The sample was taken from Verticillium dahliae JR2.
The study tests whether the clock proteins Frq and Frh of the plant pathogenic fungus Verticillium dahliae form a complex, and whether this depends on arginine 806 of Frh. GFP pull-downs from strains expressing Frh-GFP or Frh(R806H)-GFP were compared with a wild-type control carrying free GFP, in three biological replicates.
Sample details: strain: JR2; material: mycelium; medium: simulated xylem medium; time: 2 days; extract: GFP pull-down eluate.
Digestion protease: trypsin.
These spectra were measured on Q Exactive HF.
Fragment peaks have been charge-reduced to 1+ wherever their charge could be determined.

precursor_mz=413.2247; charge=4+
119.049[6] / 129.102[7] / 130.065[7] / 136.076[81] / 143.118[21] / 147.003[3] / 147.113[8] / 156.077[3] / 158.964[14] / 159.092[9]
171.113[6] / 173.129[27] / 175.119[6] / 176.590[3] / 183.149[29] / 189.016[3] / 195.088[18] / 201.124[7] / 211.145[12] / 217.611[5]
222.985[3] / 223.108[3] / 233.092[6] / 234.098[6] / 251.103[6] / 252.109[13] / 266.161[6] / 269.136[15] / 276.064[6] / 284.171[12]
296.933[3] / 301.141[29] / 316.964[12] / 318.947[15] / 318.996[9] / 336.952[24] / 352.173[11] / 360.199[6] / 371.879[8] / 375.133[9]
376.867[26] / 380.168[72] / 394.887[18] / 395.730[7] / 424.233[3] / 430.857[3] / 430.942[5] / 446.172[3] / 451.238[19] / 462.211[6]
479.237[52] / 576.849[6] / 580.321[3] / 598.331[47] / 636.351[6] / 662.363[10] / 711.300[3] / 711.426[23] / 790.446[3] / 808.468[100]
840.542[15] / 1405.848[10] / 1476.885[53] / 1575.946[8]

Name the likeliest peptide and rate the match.
  HGGQVYSIPLGGSLHK (99%)

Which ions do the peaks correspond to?
147.113  y1+
284.171  y2+
598.331  y6+
808.468  y8+
195.088  b2+
252.109  b3+
380.168  b4+
479.237  b5+
129.102  y1-H2O+
266.161  y2-H2O+
580.321  y6-H2O+
395.730  y8-H2O++
234.098  b3-H2O+
462.211  b5-NH3+
352.173  a4+
451.238  a5+
143.118  int(LG-CO)
171.113  int(LG)
173.129  int(SI-CO)
183.149  int(IP-CO)
201.124  int(SI)
211.145  int(IP)
223.108  int(YS-CO)
233.092  int(YS-H2O)
251.103  int(YS)
136.076  imm(Y)

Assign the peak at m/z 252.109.
Peak m/z 252.109 -> b3+: the first 3 residues (HGG), charge 1+.

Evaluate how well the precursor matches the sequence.
m/z (calc) = 413.2244; error = +0.7 ppm.

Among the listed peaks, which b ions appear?
b2, b3, b4 and b5.